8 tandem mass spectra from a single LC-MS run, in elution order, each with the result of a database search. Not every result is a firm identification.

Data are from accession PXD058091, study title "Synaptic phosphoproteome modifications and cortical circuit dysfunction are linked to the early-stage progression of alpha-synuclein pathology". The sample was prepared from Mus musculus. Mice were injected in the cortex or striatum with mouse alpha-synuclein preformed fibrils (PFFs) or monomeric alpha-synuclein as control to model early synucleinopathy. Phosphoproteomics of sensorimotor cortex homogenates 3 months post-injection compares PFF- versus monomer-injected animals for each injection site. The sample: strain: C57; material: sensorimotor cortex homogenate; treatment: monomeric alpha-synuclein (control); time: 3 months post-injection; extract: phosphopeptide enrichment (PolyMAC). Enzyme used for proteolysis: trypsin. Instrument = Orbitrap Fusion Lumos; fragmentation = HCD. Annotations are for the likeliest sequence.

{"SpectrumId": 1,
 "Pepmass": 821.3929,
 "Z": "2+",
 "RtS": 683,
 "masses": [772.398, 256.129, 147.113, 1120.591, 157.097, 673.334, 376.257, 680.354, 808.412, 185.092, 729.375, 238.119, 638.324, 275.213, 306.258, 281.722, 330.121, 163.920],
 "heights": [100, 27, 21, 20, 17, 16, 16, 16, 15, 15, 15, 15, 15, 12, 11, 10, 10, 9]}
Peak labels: 147.113 y1 +K, 275.213 y2 +K, 376.257 y3 +T, 808.412 y7, 1120.591 y10 +PSK, 185.092 b2 +SP, 256.129 b3 +A, 680.354 y13-H3PO4(2+), 238.119 b3-H2O, 157.097 a2, 772.398 prec-H3PO4(2+)
Putative peptide: SPAVS(ph)PSKTSEDTKK (prob. 0.98)
Precursor error: +3.3 ppm; Bond coverage: 7 of 14; Protein match: Beta-adducin (Add2, Q9QYB8)

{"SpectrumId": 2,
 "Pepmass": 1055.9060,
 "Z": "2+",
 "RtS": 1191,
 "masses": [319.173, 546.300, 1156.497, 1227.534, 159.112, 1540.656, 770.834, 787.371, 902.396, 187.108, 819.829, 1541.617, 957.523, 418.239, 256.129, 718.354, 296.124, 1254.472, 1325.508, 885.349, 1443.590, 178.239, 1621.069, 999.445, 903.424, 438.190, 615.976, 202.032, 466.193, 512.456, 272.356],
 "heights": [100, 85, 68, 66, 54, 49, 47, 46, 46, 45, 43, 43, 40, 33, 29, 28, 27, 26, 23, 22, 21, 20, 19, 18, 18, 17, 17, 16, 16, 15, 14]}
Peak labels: 319.173 y3 +GSR, 418.239 y4 +V, 546.300 y6 +GA, 718.354 y8 +GD, 885.349 y9 +S(ph), 187.108 b2 +SV, 787.371 y9-H3PO4, 902.396 y10-H3PO4, 1254.472 y13-H3PO4, 1325.508 y14-H3PO4, 819.829 y17-H3PO4(2+), 256.129 b3-H2O, 159.112 a2
Putative peptide: SVSTPSEAGS(ph)QDS(ph)GDGAVGSR (prob. 0.95)
Precursor error: +4.0 ppm; Bond coverage: 6 of 20; Protein match: Cytoplasmic dynein 1 intermediate chain 2 (Dync1i2, O88487)

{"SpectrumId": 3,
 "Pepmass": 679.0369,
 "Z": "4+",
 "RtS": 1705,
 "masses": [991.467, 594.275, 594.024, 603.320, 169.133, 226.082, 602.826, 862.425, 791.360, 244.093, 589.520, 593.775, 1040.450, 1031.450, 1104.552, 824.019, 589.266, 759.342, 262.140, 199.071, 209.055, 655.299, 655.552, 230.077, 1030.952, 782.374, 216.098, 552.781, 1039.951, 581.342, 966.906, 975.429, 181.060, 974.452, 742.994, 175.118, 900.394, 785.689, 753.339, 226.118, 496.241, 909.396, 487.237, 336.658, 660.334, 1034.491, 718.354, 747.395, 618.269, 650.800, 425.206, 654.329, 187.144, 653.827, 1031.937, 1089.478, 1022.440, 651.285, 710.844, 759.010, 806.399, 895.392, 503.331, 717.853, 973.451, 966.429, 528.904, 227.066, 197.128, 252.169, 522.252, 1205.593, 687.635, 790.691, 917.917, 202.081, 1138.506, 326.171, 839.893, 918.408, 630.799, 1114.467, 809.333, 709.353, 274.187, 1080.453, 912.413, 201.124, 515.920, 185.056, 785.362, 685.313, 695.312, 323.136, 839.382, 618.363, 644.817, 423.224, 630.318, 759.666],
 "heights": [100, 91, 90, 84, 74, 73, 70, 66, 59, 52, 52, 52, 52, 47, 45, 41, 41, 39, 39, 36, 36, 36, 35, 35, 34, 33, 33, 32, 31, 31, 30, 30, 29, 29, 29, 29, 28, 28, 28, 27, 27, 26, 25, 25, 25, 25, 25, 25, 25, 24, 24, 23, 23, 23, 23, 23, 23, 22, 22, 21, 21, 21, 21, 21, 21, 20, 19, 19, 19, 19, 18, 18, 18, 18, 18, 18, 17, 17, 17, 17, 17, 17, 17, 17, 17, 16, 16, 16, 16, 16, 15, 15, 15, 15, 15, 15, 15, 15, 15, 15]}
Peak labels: 262.140 y2 +DK, 425.206 y3 +Y, 709.353 y6 +GNL, 806.399 y7 +P, 602.826 y10(2+) +KRN, 660.334 y11(2+) +D, 717.853 y12(2+) +D, 782.374 y13(2+) +E, 839.893 y14(2+) +D, 589.266 y15(3+) +S, 966.906 y16(2+) +S(ph), 824.019 y21(3+), 618.269 y21(4+), 244.093 b2 +EN, 917.917 y16-H3PO4(2+), 975.429 y17-H3PO4(2+), 1039.951 y18-H3PO4(2+), 1089.478 y19-H3PO4(2+), 226.082 b2-H2O, 227.066 b2-NH3, 323.136 b3-H2O, 216.098 a2, 326.171 internal PVE, 423.224 internal PPVE, 718.354 y12(2+) 13C, 1040.450 y18-H3PO4(2+) 13C
Putative peptide: ENPPVEDS(ph)SDEDDKRNPGNLYDK (prob. 0.55) / ENPPVEDSS(ph)DEDDKRNPGNLYDK (prob. 0.40)
The doubt is over which residue is modified.
Protein match: Dolichyl-diphosphooligosaccharide--protein glycosyltransferase subunit STT3B (Stt3b, Q3TDQ1)

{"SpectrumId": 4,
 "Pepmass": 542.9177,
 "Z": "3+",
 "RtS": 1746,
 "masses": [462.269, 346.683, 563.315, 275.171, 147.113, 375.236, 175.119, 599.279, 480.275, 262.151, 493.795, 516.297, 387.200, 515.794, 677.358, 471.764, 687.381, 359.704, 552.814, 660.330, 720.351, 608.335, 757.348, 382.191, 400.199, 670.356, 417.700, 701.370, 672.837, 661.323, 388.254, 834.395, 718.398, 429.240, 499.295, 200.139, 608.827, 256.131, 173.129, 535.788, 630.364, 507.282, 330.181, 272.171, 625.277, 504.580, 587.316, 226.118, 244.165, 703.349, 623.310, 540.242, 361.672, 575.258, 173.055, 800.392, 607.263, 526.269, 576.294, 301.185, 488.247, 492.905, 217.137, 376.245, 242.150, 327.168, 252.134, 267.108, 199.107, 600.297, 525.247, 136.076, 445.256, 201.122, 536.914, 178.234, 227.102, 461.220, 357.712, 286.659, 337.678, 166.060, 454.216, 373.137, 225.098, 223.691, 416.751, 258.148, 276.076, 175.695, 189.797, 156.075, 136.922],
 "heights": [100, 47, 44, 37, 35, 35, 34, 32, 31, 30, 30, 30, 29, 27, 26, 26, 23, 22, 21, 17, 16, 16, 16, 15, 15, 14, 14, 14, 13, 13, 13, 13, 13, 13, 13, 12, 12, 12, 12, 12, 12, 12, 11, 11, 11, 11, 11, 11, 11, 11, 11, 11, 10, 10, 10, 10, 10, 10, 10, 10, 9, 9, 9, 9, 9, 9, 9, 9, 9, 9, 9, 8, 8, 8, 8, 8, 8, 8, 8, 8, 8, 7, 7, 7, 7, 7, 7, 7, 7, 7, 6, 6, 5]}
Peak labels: 175.119 y1 +R, 262.151 y2 +S, 375.236 y3 +I, 462.269 y4 +S, 563.315 y5 +T, 677.358 y6 +N, 382.191 b3 +LMH, 660.330 y6-NH3, 330.181 y6-H2O(2+), 387.200 y7-H2O(2+), 625.277 b6-H3PO4, 217.137 a2, 536.914 prec-H2O(3+)
Putative peptide: LMHSSS(ph)LNNTSISR (prob. 0.50) / LMHSS(ph)SLNNTSISR (prob. 0.25) / LMHS(ph)SSLNNTSISR (prob. 0.20)
The doubt is over which residue is modified.
Protein match: Phosphodiesterase (Pde4b, B1AWC9)

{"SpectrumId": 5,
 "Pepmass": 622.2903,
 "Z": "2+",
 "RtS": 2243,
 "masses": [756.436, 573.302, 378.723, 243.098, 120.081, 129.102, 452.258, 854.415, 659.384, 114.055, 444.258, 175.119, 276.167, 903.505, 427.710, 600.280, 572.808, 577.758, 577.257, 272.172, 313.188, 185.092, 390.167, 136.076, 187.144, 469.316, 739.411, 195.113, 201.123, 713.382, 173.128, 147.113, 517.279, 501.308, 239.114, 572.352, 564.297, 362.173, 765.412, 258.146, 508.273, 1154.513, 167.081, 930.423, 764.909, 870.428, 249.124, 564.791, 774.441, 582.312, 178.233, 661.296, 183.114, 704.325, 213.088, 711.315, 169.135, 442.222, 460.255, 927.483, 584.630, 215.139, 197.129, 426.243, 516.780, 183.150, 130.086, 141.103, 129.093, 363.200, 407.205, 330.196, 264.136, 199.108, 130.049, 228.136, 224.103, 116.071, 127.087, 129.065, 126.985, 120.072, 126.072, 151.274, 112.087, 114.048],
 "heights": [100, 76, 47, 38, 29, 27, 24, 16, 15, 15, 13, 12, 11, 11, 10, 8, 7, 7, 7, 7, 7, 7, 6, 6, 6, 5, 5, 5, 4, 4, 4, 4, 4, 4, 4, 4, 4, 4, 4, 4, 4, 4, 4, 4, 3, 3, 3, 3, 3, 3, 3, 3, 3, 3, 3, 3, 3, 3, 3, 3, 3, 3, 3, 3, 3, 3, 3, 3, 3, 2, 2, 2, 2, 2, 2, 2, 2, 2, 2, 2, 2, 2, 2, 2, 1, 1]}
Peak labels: 175.119 y1 +R, 276.167 y2 +T, 854.415 y7, 427.710 y7(2+), 114.055 b1 +(ac)-A, 243.098 b2 +E, 390.167 b3 +F, 444.258 y4-H3PO4, 572.352 y5-H3PO4, 659.384 y6-H3PO4, 330.196 y6-H3PO4(2+), 756.436 y7-H3PO4, 378.723 y7-H3PO4(2+), 903.505 y8-H3PO4, 452.258 y8-H3PO4(2+), 516.780 y9-H3PO4(2+), 362.173 a3, 573.302 prec-H3PO4(2+), 167.081 internal PS-H2O, 185.092 internal PS, 313.188 internal PSK, 460.255 internal FPSK, 112.087 imm(R-NH3), 120.081 imm(F)
Putative peptide: (ac)-AEFPSKVS(ph)TR (prob. 0.90) / (ac)-AEFPS(ph)KVSTR (prob. 0.05)
The doubt is over which residue is modified.
Precursor error: +1.2 ppm; Bond coverage: 5 of 9; Protein match: Plasmolipin (Pllp, Q9DCU2)

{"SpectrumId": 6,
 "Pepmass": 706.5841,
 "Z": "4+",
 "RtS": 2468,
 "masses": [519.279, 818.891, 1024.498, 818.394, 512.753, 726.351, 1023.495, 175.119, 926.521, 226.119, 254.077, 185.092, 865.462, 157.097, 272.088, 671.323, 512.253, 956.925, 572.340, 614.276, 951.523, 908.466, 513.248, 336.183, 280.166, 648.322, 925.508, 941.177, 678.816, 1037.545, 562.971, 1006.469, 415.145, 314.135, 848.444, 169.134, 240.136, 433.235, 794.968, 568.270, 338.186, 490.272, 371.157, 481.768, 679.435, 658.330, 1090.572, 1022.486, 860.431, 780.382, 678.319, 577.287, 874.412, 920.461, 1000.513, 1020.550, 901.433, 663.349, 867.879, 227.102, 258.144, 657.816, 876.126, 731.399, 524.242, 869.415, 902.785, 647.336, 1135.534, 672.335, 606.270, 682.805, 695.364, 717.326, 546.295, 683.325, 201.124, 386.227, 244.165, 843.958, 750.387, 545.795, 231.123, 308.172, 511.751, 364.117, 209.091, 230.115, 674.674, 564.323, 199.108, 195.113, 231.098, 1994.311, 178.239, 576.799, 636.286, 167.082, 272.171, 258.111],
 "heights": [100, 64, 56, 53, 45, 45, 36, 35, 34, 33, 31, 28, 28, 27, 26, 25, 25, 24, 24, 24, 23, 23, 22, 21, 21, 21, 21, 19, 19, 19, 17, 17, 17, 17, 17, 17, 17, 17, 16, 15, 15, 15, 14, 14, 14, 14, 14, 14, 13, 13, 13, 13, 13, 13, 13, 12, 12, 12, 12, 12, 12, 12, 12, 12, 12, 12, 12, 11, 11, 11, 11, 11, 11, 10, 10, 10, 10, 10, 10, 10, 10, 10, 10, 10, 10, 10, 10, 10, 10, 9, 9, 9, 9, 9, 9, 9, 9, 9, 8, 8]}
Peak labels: 175.119 y1 +R, 336.183 y5(2+), 1135.534 y9, 568.270 y9(2+), 308.172 b3 +GLH, 564.323 b5 +KQ, 240.136 b7(3+) +PG, 865.462 b8 +F, 433.235 b8(2+), 481.768 b9(2+) +P, 1090.572 b10 +Q, 545.795 b10(2+), 1037.545 y9-H3PO4, 519.279 y9-H3PO4(2+), 576.799 y10-H3PO4(2+), 726.351 y13-H3PO4(2+), 818.394 y15-H3PO4(2+), 848.444 b8-NH3, 415.145 internal PSDD, 546.295 b10(2+) 13C, 818.891 y15-H3PO4(2+) 13C
Putative peptide: GLHKQPGFPQPSPSDDPSLS(ph)PRQDR (prob. 0.75) / GLHKQPGFPQPSPSDDPS(ph)LSPRQDR (prob. 0.15)
The doubt is over which residue is modified.
Protein match: Protein phosphatase 1 regulatory subunit 14A (Ppp1r14a, Q91VC7)

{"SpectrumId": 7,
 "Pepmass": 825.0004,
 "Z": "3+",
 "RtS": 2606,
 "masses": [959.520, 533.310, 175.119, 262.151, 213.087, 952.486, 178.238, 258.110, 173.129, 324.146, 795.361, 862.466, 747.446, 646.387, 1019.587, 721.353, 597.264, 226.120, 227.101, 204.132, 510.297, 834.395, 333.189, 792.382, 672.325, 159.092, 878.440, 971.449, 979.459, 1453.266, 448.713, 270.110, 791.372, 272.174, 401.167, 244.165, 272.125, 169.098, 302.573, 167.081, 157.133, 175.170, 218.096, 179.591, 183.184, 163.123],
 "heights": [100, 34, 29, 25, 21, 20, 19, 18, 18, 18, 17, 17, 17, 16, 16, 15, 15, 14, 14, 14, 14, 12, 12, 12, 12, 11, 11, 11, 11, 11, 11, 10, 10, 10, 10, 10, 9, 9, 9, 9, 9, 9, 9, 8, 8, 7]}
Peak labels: 175.119 y1 +R, 262.151 y2 +S, 333.189 y3 +A, 533.310 y5 +SI, 646.387 y6 +I, 862.466 y8 +DT, 959.520 y9 +P, 272.125 b3 +DGV, 401.167 b4 +E
Putative peptide: DGVEDGDSQGDGS(ph)SQPDTISIASR (prob. 0.35) / DGVEDGDSQGDGSS(ph)QPDTISIASR (prob. 0.30) / DGVEDGDS(ph)QGDGSSQPDTISIASR (prob. 0.25)
The doubt is over which residue is modified.
Protein match: Kalirin (Kalrn, A2CG49)

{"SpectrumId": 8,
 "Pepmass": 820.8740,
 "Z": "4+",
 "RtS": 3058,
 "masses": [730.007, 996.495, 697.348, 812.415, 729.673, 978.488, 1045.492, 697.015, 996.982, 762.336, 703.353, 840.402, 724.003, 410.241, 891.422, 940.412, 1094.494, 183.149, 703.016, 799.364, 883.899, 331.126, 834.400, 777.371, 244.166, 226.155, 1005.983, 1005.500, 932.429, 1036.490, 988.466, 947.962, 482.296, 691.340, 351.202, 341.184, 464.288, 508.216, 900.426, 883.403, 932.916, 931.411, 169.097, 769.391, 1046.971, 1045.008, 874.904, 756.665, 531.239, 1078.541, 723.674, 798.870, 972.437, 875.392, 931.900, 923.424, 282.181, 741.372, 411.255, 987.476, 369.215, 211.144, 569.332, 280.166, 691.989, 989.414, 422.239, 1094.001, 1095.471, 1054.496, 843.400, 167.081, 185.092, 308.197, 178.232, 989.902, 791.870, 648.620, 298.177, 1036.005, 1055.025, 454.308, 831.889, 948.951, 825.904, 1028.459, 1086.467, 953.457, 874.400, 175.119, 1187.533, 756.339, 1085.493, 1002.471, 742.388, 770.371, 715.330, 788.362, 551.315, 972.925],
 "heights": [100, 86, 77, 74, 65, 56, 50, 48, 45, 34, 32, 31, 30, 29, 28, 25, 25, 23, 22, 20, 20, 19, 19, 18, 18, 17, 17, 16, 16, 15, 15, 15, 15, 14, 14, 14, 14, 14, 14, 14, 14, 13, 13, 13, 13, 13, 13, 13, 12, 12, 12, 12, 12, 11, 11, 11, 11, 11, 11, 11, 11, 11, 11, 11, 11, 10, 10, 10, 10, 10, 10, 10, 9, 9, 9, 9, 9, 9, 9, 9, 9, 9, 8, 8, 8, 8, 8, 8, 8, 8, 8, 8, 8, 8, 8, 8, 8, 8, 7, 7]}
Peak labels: 244.166 y2 +PK, 508.216 y4 +PS(ph), 1036.490 y8, 989.414 y17(2+), 762.336 y20(3+) +PPL, 169.097 b2 +AP, 282.181 b3 +I, 369.215 b4 +S, 482.296 b5 +L, 569.332 b6 +S, 812.415 b8 +QD, 996.495 b10 +PS, 891.422 b25(3+), 226.155 y2-H2O, 410.241 y4-H3PO4, 883.403 y16-H3PO4(2+), 940.412 y17-H3PO4(2+), 1045.492 y19-H3PO4(2+), 1094.001 y20-H3PO4(2+), 351.202 b4-H2O, 464.288 b5-H2O, 551.315 b6-H2O, 978.488 b10-H2O, 280.166 internal PIS-H2O, 298.177 internal PIS, 308.197 internal PPL, 331.126 internal SQD, 422.239 internal PPLN, 883.899 y16-H3PO4(2+) 13C, 1094.494 y20-H3PO4(2+) 13C
Putative peptide: APISLSQDPSPPLNGSTTS(ph)C(cam)GPDRRTPS(ph)PK (prob. 0.20) / APISLSQDPSPPLNGS(ph)TTSC(cam)GPDRRTPS(ph)PK (prob. 0.15) / APISLSQDPS(ph)PPLNGSTTSC(cam)GPDRRTPS(ph)PK (prob. 0.15) / APISLSQDPSPPLNGSTT(ph)SC(cam)GPDRRTPS(ph)PK (prob. 0.10) / anything else (prob. 0.40)
The doubt is over which residue is modified.